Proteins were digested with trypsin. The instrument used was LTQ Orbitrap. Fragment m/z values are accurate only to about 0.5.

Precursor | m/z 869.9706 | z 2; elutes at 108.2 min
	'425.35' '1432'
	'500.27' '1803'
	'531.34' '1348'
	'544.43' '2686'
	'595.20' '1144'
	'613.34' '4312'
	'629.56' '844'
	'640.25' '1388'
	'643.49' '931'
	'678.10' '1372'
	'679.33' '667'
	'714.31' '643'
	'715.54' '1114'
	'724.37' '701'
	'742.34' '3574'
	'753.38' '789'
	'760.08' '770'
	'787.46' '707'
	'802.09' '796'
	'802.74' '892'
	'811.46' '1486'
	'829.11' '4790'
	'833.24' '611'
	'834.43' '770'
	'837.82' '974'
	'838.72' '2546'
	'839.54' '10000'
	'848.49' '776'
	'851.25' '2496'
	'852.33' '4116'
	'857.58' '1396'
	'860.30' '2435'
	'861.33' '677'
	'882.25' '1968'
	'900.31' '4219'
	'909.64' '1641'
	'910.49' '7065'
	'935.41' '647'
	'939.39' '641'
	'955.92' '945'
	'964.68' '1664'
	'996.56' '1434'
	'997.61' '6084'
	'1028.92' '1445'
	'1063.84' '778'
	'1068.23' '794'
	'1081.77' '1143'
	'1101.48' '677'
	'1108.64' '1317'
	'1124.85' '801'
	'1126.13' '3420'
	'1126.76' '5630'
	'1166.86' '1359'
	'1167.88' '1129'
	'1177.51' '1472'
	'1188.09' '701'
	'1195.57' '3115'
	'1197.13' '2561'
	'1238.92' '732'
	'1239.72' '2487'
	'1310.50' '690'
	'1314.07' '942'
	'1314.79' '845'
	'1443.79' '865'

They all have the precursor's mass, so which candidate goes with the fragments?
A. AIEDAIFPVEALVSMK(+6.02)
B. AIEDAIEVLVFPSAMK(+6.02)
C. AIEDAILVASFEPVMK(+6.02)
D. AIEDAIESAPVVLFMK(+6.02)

Answer: D, AIEDAIESAPVVLFMK(+6.02).

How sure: near certain
What each peak is:
y4	544.43
y5	643.49
y7	839.54
y8	910.49
y9	997.61
y10	1126.76
y11	1239.72
y15++	834.43
b5	500.27
b6	613.34
b9	900.31
b12	1195.57
y10-H2O	1108.64
b6-H2O	595.20
b8-H2O	811.46
b12-H2O	1177.51
a7	714.31
b7 or y6	742.34